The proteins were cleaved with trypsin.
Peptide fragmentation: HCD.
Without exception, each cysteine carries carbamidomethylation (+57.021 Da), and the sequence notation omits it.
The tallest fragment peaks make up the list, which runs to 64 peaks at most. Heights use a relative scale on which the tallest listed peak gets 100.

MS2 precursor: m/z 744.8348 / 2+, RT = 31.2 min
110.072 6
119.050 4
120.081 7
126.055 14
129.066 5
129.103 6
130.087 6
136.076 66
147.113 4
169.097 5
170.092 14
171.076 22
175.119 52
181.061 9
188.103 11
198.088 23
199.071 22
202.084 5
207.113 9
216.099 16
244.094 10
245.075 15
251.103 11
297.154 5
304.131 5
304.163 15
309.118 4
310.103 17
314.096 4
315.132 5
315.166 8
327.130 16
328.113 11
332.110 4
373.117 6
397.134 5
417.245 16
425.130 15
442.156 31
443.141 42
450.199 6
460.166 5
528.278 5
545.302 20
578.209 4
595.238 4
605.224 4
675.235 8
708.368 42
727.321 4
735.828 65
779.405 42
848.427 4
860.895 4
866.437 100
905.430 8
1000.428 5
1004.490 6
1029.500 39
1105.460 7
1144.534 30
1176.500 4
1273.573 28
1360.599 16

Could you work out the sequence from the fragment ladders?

For the precursor at m/z 744.8348 in charge state 2+, the neutral mass is 1487.655 Da.

y series, read from the C-terminus, starting from water plus a proton (19.018):
y1 175.119: +156.101 = R
y2 304.163: +129.044 = E
y3 417.245: +113.082 = L/I
y4 545.302: +128.057 = Q
y5 708.368: +163.066 = Y
y6 779.405: +71.037 = A
y7 866.437: +87.032 = S
y8 1029.500: +163.063 = Y
y9 1144.534: +115.034 = D
y10 1273.573: +129.039 = E
y11 1360.599: +87.026 = S
Step from the last y ion to MH+: 128.06 = Q

The b series is read from the N-terminus and starts from a proton (1.007):
b2 216.099: +215.092 = a gap (could be N + T, or Q + S, in either order)
b4 460.166: +244.067 = a gap (could be D + E, in either order)

QSEDYSAYQIER is the matched peptide, and its calculated mass is 1487.653 Da. The mass differences alone cannot distinguish L from I.

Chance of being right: 0.99
Peak assignments: y1+ 175.119; y2+ 304.163; y3+ 417.245; y4+ 545.302; y5+ 708.368; y6+ 779.405; y7+ 866.437; y8+ 1029.500; y9+ 1144.534; y10+ 1273.573; y11+ 1360.599; b2+ 216.099; b4+ 460.166; y4-NH3+ 528.278; y7-H2O+ 848.427; b2-H2O+ 198.088; b2-NH3+ 199.071; b3-H2O+ 327.130; b3-NH3+ 328.113; b4-H2O+ 442.156; b4-NH3+ 443.141; b5-H2O+ 605.224; a2+ 188.103; precursor-H2O++ 735.828; internal ED 245.075; internal YS 251.103; internal SED-H2O 314.096; internal SED 332.110; internal SAYQ 450.199; immonium Y 136.076